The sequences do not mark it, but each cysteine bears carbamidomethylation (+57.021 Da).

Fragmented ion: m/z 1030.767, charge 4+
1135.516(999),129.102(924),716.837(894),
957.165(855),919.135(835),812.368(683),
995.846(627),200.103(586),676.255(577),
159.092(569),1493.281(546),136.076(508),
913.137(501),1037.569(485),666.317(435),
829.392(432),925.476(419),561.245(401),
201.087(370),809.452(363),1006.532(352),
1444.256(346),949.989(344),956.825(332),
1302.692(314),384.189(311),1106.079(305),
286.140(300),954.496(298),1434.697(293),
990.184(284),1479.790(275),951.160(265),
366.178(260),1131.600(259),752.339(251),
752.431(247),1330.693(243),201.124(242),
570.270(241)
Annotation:
y7: 752.339
y11: 1135.516
y14 +SIV: 1434.697
b6: 676.255
b10^2: 561.245
b12^2 +PI: 666.317
b13^2 +T: 716.837
b15^2 +PQ: 829.392
b17^2 +KL: 949.989
b18^2 +I: 1006.532
b20^2 +AQ: 1106.079
b28^2: 1493.281
b28^3: 995.846
int AQ: 200.103
int LS: 201.124
int PQSA: 384.189
int PQSAW: 570.270
Y immonium: 136.076
W immonium: 159.092
Leading candidate: DDRSSDSRTTPITPQKLIAQLSTSSSIVPQSAWGNAYAA
Match probability: 90%
Calculated mass: 4119.0509 Da; Intensity explained: 50%; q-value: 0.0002; Protein match: Zinc finger protein 254-like (LOC113493017, A0A7E5VE95); Protein positions: 545-583; Species: Trichoplusia ni; Neutral mass: 4119.039 Da

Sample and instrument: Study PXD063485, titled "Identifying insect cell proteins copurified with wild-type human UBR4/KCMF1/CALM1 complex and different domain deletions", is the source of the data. Species: Trichoplusia ni. Enzymatic digestion was performed using Asp-N. Peptides were fragmented with HCD and the spectra were recorded on Orbitrap Exploris 480.